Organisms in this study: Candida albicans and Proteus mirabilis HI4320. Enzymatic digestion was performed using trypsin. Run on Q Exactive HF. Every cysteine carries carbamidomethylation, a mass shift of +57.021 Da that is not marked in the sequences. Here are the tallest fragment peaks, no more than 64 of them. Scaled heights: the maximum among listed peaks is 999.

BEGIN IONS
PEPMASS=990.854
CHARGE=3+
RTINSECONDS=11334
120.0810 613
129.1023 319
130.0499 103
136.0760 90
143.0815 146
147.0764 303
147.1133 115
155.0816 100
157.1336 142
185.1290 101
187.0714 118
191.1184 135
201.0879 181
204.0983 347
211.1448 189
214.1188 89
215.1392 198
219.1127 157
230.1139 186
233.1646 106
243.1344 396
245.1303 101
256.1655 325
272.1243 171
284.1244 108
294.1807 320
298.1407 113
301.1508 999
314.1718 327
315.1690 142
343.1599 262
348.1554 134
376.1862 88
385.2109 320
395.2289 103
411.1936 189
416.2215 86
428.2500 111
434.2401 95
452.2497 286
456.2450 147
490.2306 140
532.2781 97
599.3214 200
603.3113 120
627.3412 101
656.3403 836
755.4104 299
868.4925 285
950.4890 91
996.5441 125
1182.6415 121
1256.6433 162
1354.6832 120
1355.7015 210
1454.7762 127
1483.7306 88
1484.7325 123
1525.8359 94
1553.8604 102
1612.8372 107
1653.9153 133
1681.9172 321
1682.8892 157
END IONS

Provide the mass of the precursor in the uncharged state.
In daltons, 2969.540, from (m/z − 1.00728) × 3.

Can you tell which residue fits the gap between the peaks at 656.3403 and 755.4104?
Measured gap 99.0701 versus residue mass 99.0684: a match to valine (V).

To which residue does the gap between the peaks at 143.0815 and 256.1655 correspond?
Observed 113.0840, residue mass 113.0841, matched to leucine or isoleucine (L/I).

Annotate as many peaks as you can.
y1 147.1133, y2 294.1807, y3 395.2289, y4 452.2497, y5 599.3214, y6 656.3403, y7 755.4104, y8 868.4925, y9 996.5441, y11 1182.6415, y13 1354.6832, y14 1483.7306, b2 143.0815, b3 256.1655, b4 385.2109, b5 456.2450, b6 603.3113, y1-H2O 129.1023, y4-H2O 434.2401, a5 428.2500, int(TGA) 230.1139, int(AIE) 314.1718, int(KEG) 315.1690, int(EAF) 348.1554, int(FID) 376.1862, imm(F) 120.0810, y14 isotope 1484.7325

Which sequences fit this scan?
1. AAIEAFIDSVTGALKEGDSVQLVGFGTFK [confident, 99%]
Apparently also in the isolation window: RVEIEIQGTTEVVVQPGQ [z=2] - y1 147.0764, y2 204.0983, y3 301.1508, b5 627.3412, b11 1256.6433, b13 1454.7762, b14 1553.8604, b15 1681.9172